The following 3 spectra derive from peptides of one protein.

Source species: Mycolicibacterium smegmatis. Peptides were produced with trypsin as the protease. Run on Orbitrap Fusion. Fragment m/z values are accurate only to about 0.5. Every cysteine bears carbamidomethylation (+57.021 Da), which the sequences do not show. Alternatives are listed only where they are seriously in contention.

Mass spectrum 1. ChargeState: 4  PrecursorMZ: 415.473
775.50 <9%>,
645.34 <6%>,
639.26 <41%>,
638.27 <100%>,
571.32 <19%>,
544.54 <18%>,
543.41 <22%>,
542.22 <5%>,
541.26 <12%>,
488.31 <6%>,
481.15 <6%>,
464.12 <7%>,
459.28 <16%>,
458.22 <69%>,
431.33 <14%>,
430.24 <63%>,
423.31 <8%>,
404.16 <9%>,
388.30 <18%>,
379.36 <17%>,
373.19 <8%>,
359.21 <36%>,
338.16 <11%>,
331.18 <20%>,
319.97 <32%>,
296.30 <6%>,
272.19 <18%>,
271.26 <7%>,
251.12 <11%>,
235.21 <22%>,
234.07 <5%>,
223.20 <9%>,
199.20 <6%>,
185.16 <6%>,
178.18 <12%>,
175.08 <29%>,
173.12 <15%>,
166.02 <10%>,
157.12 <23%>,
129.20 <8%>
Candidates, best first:
1. RDSVILSLHPHNDR, near certain, 99%
Assigned peaks:
775.50 <9%> [y6],
645.34 <6%> [unknown],
639.26 <41%> [y5 13C],
638.27 <100%> [y5],
571.32 <19%> [b5],
544.54 <18%> [unknown],
543.41 <22%> [unknown],
542.22 <5%> [y4 13C],
541.26 <12%> [y4],
488.31 <6%> [y8^2],
481.15 <6%> [unknown],
464.12 <7%> [unknown],
459.28 <16%> [b4 13C],
458.22 <69%> [b4],
431.33 <14%> [unknown],
430.24 <63%> [a4],
423.31 <8%> [unknown],
404.16 <9%> [y3],
388.30 <18%> [y6^2],
379.36 <17%> [unknown],
373.19 <8%> [unknown],
359.21 <36%> [b3],
338.16 <11%> [unknown],
331.18 <20%> [a3],
319.97 <32%> [y5^2 or y8-H2O^3],
296.30 <6%> [unknown],
272.19 <18%> [b2],
271.26 <7%> [y4^2],
251.12 <11%> [unknown],
235.21 <22%> [unknown],
234.07 <5%> [unknown],
223.20 <9%> [unknown],
199.20 <6%> [unknown],
185.16 <6%> [unknown],
178.18 <12%> [unknown],
175.08 <29%> [y1],
173.12 <15%> [unknown],
166.02 <10%> [unknown],
157.12 <23%> [y1-H2O],
129.20 <8%> [a1]

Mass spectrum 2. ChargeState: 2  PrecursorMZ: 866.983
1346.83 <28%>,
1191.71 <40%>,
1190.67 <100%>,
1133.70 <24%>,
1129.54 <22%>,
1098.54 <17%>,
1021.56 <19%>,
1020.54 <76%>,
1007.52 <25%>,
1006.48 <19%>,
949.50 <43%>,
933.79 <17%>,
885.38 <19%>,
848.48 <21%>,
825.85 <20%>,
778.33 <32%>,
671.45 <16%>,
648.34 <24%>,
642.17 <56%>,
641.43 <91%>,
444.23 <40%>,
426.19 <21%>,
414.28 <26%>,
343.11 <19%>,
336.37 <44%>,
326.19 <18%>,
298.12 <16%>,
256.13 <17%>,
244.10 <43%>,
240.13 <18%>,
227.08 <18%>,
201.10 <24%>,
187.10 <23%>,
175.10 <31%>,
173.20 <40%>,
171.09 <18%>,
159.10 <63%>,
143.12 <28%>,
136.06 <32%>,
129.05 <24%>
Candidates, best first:
1. TVWGVGIATSITTASLR, near certain, 99%
Assigned peaks:
1346.83 <28%> [y14],
1191.71 <40%> [y12 13C],
1190.67 <100%> [y12],
1133.70 <24%> [y11],
1129.54 <22%> [unknown],
1098.54 <17%> [unknown],
1021.56 <19%> [y10 13C],
1020.54 <76%> [y10],
1007.52 <25%> [unknown],
1006.48 <19%> [unknown],
949.50 <43%> [y9],
933.79 <17%> [unknown],
885.38 <19%> [b9],
848.48 <21%> [y8],
825.85 <20%> [unknown],
778.33 <32%> [unknown],
671.45 <16%> [unknown],
648.34 <24%> [y6],
642.17 <56%> [unknown],
641.43 <91%> [unknown],
444.23 <40%> [b4],
426.19 <21%> [b4-H2O],
414.28 <26%> [unknown],
343.11 <19%> [unknown],
336.37 <44%> [unknown],
326.19 <18%> [unknown],
298.12 <16%> [unknown],
256.13 <17%> [unknown],
244.10 <43%> [unknown],
240.13 <18%> [unknown],
227.08 <18%> [unknown],
201.10 <24%> [b2],
187.10 <23%> [unknown],
175.10 <31%> [y1],
173.20 <40%> [a2],
171.09 <18%> [unknown],
159.10 <63%> [imm W],
143.12 <28%> [unknown],
136.06 <32%> [unknown],
129.05 <24%> [unknown]

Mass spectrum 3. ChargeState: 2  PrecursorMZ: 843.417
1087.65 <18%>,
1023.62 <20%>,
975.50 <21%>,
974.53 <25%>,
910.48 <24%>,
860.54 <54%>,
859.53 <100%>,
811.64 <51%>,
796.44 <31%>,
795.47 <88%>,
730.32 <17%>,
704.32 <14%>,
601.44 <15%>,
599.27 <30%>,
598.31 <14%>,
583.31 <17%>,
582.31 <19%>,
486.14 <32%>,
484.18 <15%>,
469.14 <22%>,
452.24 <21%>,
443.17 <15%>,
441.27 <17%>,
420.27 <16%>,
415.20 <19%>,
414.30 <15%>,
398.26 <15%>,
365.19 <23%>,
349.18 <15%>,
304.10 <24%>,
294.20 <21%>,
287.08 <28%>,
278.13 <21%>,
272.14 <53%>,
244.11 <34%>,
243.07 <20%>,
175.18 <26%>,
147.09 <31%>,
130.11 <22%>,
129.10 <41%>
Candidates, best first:
1. DGNQALIDPM(+15.99)SPQRK, near certain, 99%
Assigned peaks:
1087.65 <18%> [y9],
1023.62 <20%> [unknown],
975.50 <21%> [unknown],
974.53 <25%> [y8],
910.48 <24%> [unknown],
860.54 <54%> [y7 13C],
859.53 <100%> [y7],
811.64 <51%> [unknown],
796.44 <31%> [unknown],
795.47 <88%> [unknown],
730.32 <17%> [unknown],
704.32 <14%> [unknown],
601.44 <15%> [unknown],
599.27 <30%> [b6],
598.31 <14%> [y5-NH3],
583.31 <17%> [unknown],
582.31 <19%> [b6-NH3],
486.14 <32%> [b5],
484.18 <15%> [unknown],
469.14 <22%> [b5-NH3],
452.24 <21%> [unknown],
443.17 <15%> [unknown],
441.27 <17%> [unknown],
420.27 <16%> [unknown],
415.20 <19%> [b4],
414.30 <15%> [y3-NH3],
398.26 <15%> [b4-NH3],
365.19 <23%> [unknown],
349.18 <15%> [unknown],
304.10 <24%> [unknown],
294.20 <21%> [unknown],
287.08 <28%> [b3],
278.13 <21%> [unknown],
272.14 <53%> [unknown],
244.11 <34%> [unknown],
243.07 <20%> [unknown],
175.18 <26%> [unknown],
147.09 <31%> [y1],
130.11 <22%> [unknown],
129.10 <41%> [y1-H2O]

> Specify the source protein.
2-isopropylmalate synthase (leuA, I7GGA0).

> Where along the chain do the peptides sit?
DGNQALIDPMSPQRK (79-93), RDSVILSLHPHNDR (275-288), TVWGVGIATSITTASLR (574-590).

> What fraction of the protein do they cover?
covered=46; length=602 residues; coverage=8%